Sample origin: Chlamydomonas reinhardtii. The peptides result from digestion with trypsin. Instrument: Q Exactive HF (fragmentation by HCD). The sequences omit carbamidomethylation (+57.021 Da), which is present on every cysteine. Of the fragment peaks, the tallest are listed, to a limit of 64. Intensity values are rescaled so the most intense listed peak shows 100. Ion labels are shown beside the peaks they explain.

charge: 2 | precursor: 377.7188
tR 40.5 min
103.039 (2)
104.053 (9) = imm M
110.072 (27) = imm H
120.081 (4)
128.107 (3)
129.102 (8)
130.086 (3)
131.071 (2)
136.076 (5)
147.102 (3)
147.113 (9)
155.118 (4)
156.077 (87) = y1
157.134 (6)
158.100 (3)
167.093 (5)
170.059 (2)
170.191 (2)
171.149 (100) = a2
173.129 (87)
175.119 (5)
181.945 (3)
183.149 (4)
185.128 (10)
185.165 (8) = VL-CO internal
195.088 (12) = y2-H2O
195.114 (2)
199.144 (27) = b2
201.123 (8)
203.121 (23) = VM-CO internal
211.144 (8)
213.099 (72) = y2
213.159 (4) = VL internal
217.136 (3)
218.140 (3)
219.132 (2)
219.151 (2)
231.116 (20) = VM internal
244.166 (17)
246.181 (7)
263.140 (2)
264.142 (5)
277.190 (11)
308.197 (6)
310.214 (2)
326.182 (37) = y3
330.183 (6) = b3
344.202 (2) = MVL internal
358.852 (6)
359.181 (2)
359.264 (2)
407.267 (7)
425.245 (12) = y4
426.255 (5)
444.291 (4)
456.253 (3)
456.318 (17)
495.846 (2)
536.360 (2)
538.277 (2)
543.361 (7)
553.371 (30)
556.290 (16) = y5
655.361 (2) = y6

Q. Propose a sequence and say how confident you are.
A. VVMVLGH (near certain)